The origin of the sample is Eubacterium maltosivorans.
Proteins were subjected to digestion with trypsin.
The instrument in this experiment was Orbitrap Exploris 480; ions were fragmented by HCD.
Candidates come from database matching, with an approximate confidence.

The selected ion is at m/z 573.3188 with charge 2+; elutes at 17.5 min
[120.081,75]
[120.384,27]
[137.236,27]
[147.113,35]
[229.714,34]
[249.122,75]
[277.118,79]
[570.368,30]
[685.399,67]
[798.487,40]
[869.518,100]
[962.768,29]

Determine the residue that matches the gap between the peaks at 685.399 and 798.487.
A difference of 113.088 is observed; it matches leucine or isoleucine (L/I), residue mass 113.084.

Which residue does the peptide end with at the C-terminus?
K = lysine.

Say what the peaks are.
- imm(F), 120.081
- y1, 147.113
- a2, 249.122
- b2, 277.118
- y5, 570.368
- y6, 685.399
- y7, 798.487
- y8, 869.518

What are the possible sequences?
- FEALDARPVK - confident, 99%

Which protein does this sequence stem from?
Propanediol dehydratase large subunit PduC (pduC, A0A4P9C890), residues 6 to 15.